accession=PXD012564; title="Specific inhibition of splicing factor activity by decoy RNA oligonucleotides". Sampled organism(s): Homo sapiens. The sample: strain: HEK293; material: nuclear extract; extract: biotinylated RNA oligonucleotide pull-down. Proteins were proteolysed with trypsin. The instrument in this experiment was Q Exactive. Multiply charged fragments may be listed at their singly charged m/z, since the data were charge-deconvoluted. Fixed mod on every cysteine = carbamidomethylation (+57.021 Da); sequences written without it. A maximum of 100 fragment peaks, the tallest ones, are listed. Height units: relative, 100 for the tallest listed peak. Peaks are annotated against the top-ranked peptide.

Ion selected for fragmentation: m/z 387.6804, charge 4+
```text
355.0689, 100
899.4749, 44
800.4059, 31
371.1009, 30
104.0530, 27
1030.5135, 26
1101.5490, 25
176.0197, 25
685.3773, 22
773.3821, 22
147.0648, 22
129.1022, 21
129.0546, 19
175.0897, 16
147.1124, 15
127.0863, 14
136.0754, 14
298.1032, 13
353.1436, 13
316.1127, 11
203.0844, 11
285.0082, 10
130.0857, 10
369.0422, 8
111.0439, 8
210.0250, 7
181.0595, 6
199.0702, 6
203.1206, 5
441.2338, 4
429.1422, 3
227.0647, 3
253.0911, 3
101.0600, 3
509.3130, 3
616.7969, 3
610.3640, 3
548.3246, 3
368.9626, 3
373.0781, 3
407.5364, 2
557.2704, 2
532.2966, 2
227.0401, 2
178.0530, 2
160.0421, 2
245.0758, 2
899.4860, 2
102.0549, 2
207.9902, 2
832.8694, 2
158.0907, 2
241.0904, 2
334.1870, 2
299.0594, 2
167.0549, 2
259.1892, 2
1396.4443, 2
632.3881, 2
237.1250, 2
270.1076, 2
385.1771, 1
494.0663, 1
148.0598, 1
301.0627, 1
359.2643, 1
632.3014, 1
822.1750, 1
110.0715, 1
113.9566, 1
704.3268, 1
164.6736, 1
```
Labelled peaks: 102.0549 a1, 104.0530 imm. M, 110.0715 imm. H, 129.1022 y1-H2O, 130.0857 y1-NH3, 147.1124 y1, 227.0647 b2-H2O, 245.0758 b2, 298.1032 b3-H2O, 316.1127 b3, 429.1422 b4-H2O, 441.2338 y7-H2O++, 548.3246 y4, 616.7969 y10++, 685.3773 y5, 800.4059 y6, 899.4749 y7, 1030.5135 y8, 1101.5490 y9
Sequence: EDAMAMVDHCLKK
Assignment confidence: secure, 99%
Lower-ranked matches: n/a
Modified residues: only the fixed ones; Theoretical neutral mass: 1546.6942 Da; Cleavages seen: 9 of 12; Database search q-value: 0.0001; From protein: Matrin-3 (MATR3, P43243); Organism: Homo sapiens; Residues the ladder does not order: E1-D2, C10-K12